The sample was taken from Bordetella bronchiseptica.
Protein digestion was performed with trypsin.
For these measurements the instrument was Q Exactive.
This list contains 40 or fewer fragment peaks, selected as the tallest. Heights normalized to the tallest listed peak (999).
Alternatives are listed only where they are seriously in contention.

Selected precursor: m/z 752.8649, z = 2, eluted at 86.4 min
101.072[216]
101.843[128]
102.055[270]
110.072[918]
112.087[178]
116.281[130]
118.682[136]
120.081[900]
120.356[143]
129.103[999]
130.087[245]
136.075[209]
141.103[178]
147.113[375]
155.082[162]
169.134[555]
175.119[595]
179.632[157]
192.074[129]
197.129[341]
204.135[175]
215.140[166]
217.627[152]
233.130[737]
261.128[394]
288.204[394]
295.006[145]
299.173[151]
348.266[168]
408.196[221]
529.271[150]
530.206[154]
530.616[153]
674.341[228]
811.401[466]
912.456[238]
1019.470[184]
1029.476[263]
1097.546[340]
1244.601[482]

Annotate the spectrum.
175.119 y1 +R; 288.204 y2 +L; 811.401 y6; 912.456 y7 +T; 1244.601 y10 +FNA; 261.128 b2 +M(ox)L; 408.196 b3 +F; 197.129 b2-CH4SO; 233.130 a2; 101.072 Q immonium; 102.055 E immonium; 110.072 H immonium; 112.087 R-NH3 immonium; 120.081 F immonium

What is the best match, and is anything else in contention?
1. M(ox)LFNATHQEELR, probability 99%

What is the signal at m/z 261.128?
The identity of the m/z 261.128 peak is b2: the first 2 residues (ML), charge 1+.